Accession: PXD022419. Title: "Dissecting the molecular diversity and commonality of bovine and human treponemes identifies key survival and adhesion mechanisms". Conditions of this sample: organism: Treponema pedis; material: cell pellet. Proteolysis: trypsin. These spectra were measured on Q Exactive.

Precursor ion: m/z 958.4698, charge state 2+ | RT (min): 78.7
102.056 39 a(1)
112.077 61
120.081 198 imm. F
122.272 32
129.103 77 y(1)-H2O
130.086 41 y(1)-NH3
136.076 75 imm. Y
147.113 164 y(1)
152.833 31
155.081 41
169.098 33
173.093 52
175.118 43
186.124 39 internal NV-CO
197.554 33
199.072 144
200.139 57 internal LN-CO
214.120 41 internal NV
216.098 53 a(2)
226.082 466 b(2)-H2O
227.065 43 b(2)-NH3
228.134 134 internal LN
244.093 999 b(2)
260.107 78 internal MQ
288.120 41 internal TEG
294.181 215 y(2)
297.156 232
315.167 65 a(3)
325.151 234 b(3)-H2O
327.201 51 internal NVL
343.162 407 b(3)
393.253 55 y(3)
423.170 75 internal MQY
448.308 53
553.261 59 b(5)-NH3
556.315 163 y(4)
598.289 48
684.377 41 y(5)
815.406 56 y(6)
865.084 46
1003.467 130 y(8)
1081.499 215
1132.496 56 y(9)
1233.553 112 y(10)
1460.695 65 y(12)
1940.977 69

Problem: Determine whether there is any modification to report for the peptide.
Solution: No, none to report.

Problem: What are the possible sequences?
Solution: ENVLNLTEGMMQYVFK
Est. probability: 99%

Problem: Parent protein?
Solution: Aspartate--tRNA(Asp/Asn) ligase (aspS, S6A155, Treponema pedis), residues 249 to 264.